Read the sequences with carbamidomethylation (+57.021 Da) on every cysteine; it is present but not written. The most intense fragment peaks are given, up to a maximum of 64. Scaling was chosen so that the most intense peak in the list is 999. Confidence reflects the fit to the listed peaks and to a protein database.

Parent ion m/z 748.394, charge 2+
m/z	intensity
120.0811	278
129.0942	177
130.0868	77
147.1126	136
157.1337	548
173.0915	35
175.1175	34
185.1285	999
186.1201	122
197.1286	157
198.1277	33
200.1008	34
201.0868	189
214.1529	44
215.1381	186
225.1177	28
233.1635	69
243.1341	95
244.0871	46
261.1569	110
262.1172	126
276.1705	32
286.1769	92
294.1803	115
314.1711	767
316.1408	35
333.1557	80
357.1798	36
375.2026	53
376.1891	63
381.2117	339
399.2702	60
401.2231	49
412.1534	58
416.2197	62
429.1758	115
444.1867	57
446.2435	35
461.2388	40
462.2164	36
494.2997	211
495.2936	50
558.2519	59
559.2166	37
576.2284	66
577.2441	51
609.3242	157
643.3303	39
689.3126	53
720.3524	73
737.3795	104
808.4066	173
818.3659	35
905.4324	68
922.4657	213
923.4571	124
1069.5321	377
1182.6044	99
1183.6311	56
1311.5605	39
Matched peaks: imm. F = 120.0811, y1-NH3 = 130.0868, y1 = 147.1126, a2 = 157.1337, internal AE-CO = 173.0915, b2 = 185.1285, internal AQ = 200.1008, internal AE = 201.0868, internal EI-CO = 215.1381, internal EI = 243.1341, internal FN = 262.1172, y2-H2O = 276.1705, a3 = 286.1769, y2 = 294.1803, b3 = 314.1711, internal FNA = 333.1557, internal IFN = 375.2026, y3 = 381.2117, internal NAQD = 429.1758, internal AEIF = 461.2388, y4 = 494.2997, y5 = 609.3242, y6-NH3 = 720.3524, y6 = 737.3795, y7 = 808.4066, y8-NH3 = 905.4324, y8 = 922.4657, y9 = 1069.5321, y10 = 1182.6044
Possible sequences:
* LAEIFNAQDISFK, 99%
Molecular formula: C69H106N16O21
Monoisotopic mass: 1494.7718 Da
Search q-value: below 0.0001
From protein: Homoserine dehydrogenase (hom, A0A0H2UQH0)
Location: 366-378
Protein's organism: Streptococcus pneumoniae
Measured neutral mass: 1494.773 Da
Stretches of unproven order: L1-A2

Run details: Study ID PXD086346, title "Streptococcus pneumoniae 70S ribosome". The sample analysed here came from Streptococcus pneumoniae TIGR4. Sample conditions: strain: TIGR4; material: purified 70S ribosome; extract: in-gel trypsin digest, three gel slices. The digestion used trypsin. Measurements were performed with Q Exactive HF as the instrument.